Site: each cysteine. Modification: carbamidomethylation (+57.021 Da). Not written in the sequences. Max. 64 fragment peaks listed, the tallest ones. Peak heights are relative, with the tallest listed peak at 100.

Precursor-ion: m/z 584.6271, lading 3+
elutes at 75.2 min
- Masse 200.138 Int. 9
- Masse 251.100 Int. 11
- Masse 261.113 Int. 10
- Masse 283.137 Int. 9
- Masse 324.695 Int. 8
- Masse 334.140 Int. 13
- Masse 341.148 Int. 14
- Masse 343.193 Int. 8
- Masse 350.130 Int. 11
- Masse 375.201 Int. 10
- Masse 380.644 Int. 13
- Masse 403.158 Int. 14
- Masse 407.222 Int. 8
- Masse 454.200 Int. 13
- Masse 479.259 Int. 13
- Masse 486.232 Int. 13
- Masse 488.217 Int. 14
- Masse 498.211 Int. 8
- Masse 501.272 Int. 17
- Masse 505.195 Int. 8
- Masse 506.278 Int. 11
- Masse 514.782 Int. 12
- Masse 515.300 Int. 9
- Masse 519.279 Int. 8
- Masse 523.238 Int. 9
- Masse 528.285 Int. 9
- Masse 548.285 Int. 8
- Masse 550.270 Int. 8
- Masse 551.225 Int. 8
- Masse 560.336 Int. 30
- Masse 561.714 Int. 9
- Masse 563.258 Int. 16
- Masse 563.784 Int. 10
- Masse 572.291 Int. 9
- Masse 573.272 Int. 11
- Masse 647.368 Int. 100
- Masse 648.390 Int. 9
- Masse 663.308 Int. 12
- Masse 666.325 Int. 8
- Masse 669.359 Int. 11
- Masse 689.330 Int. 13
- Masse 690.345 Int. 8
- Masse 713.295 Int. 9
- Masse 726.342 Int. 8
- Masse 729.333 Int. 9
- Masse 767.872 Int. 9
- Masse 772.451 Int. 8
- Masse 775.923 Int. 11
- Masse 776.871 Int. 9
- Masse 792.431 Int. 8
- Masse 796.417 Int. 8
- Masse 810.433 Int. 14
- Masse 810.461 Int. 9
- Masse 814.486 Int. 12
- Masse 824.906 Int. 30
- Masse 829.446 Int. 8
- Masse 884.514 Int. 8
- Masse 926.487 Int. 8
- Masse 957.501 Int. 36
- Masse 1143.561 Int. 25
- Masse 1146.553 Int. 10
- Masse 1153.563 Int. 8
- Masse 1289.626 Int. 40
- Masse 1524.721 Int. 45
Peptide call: NLFSFDAFYSGDKLK
P(correct): 0.99
Explained intensity: 40% | Protein: TonB-dependent Receptor Plug Domain (SAMN05444388_101216, A0A1M5G1Z3) | Location: 307-321 | Species: Flavobacterium johnsoniae
Fragment matches: [(647.368, "y6"), (1524.721, "y13"), (957.501, "y8"), (560.336, "y5"), (1143.561, "y10"), (810.433, "y7"), (689.330, "y12^2"), (479.259, "y8^2"), (334.140, "int FDA"), (514.782, "y9^2"), (350.130, "int SFD"), (563.784, "y10-17^2"), (375.201, "b3"), (572.291, "y10^2"), (200.138, "a2"), (792.431, "y7-18")]

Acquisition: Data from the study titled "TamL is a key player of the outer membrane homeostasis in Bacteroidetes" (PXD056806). Taxonomy: Flavobacterium johnsoniae. Protein digestion was performed with trypsin. The data come from timsTOF Pro.